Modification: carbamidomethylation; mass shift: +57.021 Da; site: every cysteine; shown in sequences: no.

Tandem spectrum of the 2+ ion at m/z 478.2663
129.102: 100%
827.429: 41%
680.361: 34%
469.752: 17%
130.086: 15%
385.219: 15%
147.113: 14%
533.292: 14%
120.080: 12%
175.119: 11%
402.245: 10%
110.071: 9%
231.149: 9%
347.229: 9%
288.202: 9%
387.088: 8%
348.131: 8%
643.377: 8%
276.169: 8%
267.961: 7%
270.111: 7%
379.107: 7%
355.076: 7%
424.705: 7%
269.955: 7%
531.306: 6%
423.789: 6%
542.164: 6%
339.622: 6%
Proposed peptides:
#1 KFFGETVK: firm
Formula: C46H70N10O12
Mass error: +0.6 ppm
Share of listed intensity explained: 63%
Bonds covered: 5 of 7
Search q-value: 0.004
Observed mass: 954.518 Da
Fragment annotation: 120.080 (imm. F) | 129.102 (y1-H2O) | 130.086 (y1-NH3) | 147.113 (y1) | 276.169 (b2) | 347.229 (y3) | 469.752 (parent-NH3^2+) | 533.292 (y5) | 680.361 (y6) | 827.429 (y7)

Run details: Experimental condition: material: biological traces on historical clothing; extract: SDS-PAGE single band, trypsin digest. Enzymatic digestion was performed using trypsin. The instrument was Orbitrap Astral.